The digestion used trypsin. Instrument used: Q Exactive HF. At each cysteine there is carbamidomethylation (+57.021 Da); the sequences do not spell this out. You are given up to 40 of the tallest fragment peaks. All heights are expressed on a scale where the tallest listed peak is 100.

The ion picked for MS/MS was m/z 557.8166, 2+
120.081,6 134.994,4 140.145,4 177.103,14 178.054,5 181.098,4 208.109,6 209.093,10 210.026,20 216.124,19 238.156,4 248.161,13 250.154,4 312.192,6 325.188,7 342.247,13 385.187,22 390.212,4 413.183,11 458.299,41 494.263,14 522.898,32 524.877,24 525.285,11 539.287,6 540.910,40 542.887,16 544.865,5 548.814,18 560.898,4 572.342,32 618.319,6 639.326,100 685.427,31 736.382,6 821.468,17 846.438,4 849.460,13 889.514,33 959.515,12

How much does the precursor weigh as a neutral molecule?
Multiplying (m/z − 1.00728) by 2 gives a neutral mass of 1113.619 Da.

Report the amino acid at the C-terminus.
That is lysine (K).

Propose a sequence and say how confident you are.
QPGFINPITK (99%)

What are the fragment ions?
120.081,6[immonium F] 134.994,4[unknown] 140.145,4[unknown] 177.103,14[unknown] 178.054,5[unknown] 181.098,4[unknown] 208.109,6[b2-H2O] 209.093,10[b2-NH3] 210.026,20[unknown] 216.124,19[unknown] 238.156,4[unknown] 248.161,13[y2] 250.154,4[unknown] 312.192,6[internal-PIT] 325.188,7[internal-INP] 342.247,13[unknown] 385.187,22[unknown] 390.212,4[unknown] 413.183,11[b4-NH3] 458.299,41[y4] 494.263,14[unknown] 522.898,32[unknown] 524.877,24[unknown] 525.285,11[b5-H2O] 539.287,6[unknown] 540.910,40[unknown] 542.887,16[unknown] 544.865,5[unknown] 548.814,18[parent-H2O^2] 560.898,4[unknown] 572.342,32[y5] 618.319,6[unknown] 639.326,100[b6-H2O] 685.427,31[y6] 736.382,6[b7-H2O] 821.468,17[unknown] 846.438,4[unknown] 849.460,13[b8-H2O] 889.514,33[y8] 959.515,12[unknown]

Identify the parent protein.
Adenine/guanine permease AZG1 (CHLRE_06g260700v5, A0A2K3DMN4), residues 409 to 418.

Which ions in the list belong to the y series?
y2, y4, y5, y6 and y8.